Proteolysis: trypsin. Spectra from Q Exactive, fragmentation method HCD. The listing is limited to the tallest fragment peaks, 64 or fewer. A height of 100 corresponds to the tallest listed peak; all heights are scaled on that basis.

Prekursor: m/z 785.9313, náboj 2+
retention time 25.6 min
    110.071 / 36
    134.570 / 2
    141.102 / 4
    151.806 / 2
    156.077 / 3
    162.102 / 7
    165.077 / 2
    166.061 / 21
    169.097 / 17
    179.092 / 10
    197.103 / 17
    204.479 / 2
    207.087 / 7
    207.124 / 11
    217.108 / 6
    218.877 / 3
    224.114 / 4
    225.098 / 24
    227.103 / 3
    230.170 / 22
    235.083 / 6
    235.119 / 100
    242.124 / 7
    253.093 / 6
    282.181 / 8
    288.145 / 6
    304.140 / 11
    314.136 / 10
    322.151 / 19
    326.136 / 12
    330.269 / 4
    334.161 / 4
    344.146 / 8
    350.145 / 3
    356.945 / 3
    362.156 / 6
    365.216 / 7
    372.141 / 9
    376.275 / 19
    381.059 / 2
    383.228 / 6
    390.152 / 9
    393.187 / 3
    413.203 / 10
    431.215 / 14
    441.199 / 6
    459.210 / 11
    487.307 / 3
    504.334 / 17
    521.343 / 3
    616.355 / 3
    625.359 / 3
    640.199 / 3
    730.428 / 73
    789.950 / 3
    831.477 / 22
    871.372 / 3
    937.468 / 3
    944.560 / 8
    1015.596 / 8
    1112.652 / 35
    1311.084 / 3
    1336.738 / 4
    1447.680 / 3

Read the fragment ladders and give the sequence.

A precursor at m/z 785.9313 with charge 2+ means a neutral mass of 1569.848 Da.

Series: y; read from: C-terminus; start: water plus a proton (19.018):
y1 376.275: +357.257 = K(+229.16)
y2 504.334: +128.059 = Q
y4 730.428: +226.094 = a mass that would fit E + P
y5 831.477: +101.049 = T
y6 944.560: +113.083 = L/I
y7 1015.596: +71.036 = A
y8 1112.652: +97.056 = P
y10 1336.738: +224.086 = a mass that would fit H + S
Last y -> MH+ (whole peptide): 234.12 = a mass that would fit A + Y, or F + S, or H + P

b series, read from the N-terminus, starting from a proton (1.007):
b2 235.119: +234.112 = a mass that would fit A + Y, or F + S, or H + P
b3 322.151: +87.032 = S
b4 459.210: +137.059 = H

Putting the steps together: [234.112 Da]SHPALT[226.094 Da]QK[TMT6plex]. This is not a full sequence. Read L as L or I.

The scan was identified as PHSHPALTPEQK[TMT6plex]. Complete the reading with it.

234.112 Da is PH, whose residues add up to 234.112.
226.094 Da is PE, whose residues add up to 226.095.
The whole peptide comes to 1569.847 Da, against 1569.848 measured.

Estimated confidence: 99%
Labelled peaks: {"110.07": "imm(H)", "141.10": "internal PA-CO", "169.10": "internal PA", "197.10": "internal HS-CO", "207.09": "internal HS-H2O", "207.12": "a2", "217.11": "b2-H2O", "225.10": "internal HS", "227.10": "internal PE", "230.17": "tag ion", "235.12": "b2", "282.18": "internal PAL", "304.14": "b3-H2O", "322.15": "b3", "344.15": "internal HSH-H2O", "362.16": "internal HSH", "376.28": "y1", "383.23": "internal PALT", "393.19": "internal SHPA", "431.22": "a4", "441.20": "b4-H2O", "459.21": "b4", "487.31": "y2-NH3", "504.33": "y2", "616.36": "y3-NH3", "625.36": "y9 2+", "730.43": "y4", "831.48": "y5", "944.56": "y6", "1015.60": "y7", "1112.65": "y8", "1336.74": "y10"}